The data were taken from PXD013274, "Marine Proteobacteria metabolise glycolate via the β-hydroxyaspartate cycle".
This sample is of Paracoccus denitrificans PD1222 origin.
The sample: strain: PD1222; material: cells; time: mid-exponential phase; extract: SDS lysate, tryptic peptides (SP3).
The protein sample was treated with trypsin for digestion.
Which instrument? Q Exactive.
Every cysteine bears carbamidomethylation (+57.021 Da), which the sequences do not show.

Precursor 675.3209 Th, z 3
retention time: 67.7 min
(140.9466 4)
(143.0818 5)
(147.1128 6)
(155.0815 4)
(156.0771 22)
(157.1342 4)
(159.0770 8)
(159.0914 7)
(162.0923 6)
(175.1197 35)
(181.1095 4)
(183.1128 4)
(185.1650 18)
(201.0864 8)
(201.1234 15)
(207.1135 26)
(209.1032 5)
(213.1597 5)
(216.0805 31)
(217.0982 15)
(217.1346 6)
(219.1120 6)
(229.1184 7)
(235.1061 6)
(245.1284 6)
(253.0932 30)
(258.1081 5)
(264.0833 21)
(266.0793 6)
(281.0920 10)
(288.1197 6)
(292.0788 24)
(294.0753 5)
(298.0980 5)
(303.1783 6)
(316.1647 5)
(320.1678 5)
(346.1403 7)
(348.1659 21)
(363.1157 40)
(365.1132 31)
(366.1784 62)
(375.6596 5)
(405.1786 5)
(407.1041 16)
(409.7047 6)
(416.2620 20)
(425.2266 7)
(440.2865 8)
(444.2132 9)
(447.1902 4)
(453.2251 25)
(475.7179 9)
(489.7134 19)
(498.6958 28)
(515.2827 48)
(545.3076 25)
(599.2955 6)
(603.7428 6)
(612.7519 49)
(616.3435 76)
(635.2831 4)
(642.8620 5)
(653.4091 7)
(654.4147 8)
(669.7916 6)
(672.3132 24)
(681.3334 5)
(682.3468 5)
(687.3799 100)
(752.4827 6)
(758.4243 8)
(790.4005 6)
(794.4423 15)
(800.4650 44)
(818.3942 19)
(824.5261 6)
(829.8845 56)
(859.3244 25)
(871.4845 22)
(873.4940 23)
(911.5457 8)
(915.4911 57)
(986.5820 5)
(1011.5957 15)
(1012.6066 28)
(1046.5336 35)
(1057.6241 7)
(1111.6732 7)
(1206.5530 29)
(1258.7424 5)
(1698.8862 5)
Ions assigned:
mz,ion
143.0818,int AA
175.1197,y1
181.1095,int AH-28
201.0864,int AE
201.1234,a2
209.1032,int AH
217.1346,int PF-28
219.1120,int FA
229.1184,b2
245.1284,int PF
253.0932,int DH
264.0833,int CM-28
292.0788,int CM
298.0980,int HC
303.1783,y2
316.1647,int PFA
348.1659,b3-18
366.1784,b3
407.1041,int CMD
409.7047,b7(2+)
416.2620,y3
453.2251,int HPFA
489.7134,b8(2+)
545.3076,y4
603.7428,b10-18(2+)
612.7519,b10(2+)
616.3435,y5
672.3132,y11(2+)
681.3334,b6
687.3799,y6
790.4005,a7
800.4650,y7
818.3942,b7
829.8845,y14(2+)
915.4911,y8
1046.5336,y9
1206.5530,y10
Suggested sequence: IDHPFAHCMDLAAELQR, probability 99%
PTMs: only the fixed ones | Monoisotopic mass: 2022.9404 Da | Error: +0.2 ppm | Order not shown by the fragments: I1-D2, P4-A6